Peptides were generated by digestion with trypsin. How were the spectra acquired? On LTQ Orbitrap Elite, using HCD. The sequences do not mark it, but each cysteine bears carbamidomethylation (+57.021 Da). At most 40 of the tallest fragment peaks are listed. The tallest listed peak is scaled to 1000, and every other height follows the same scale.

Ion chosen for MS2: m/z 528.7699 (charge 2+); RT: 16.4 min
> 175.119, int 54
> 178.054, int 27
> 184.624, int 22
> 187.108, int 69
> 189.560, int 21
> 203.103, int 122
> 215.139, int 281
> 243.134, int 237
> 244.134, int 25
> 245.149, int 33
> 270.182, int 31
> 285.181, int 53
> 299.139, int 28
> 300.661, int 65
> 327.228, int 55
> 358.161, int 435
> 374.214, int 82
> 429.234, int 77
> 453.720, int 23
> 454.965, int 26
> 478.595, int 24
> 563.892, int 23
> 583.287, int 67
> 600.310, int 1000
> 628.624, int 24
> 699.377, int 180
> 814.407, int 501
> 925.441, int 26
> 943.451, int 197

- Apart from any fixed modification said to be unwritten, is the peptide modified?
  None.

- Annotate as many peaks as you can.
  {"175.119": "y1", "374.214": "y3", "600.310": "y5", "300.661": "y5++", "699.377": "y6", "814.407": "y7", "943.451": "y8", "243.134": "b2", "358.161": "b3", "583.287": "y5-NH3", "925.441": "y8-H2O", "215.139": "a2"}

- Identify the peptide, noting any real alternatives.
  IEDVPEAQR, 99%

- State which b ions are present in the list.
  b2 and b3.